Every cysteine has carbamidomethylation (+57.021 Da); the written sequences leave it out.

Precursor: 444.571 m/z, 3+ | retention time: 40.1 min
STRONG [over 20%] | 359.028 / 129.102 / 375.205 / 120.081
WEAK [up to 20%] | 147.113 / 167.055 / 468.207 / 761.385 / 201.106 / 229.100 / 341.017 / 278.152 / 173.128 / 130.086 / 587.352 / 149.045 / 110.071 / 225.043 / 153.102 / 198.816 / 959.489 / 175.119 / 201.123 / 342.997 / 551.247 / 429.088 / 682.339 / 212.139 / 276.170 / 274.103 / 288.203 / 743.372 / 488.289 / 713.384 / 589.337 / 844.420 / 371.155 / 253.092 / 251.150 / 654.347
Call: FKPPTGDTLPMK, 0.99
Modifications: none | Elemental formula: C61H98N14O17S | Intensity explained: 50% | Backbone bonds with an ion: 8 of 11 | Species: Schistosoma mansoni
Interpreted peaks: 120.081 is imm. F, 129.102 is y1-H2O, 130.086 is y1-NH3, 147.113 is y1, 274.103 is TGD internal, 276.170 is b2, 278.152 is y2, 371.155 is PTGD internal, 375.205 is y3, 468.207 is PPTGD internal, 488.289 is y4, 589.337 is y5, 743.372 is b7, 761.385 is y7, 844.420 is b8, 959.489 is y9

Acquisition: The analysed material came from Schistosoma mansoni. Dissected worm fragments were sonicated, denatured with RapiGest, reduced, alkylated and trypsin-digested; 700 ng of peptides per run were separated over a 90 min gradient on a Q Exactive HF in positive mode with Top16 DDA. Conditions of this sample: material: esophageal fragment of adult worm; time: adult, 45 days after mouse infection. enzyme=trypsin. Measurements were performed with Q Exactive HF as the instrument.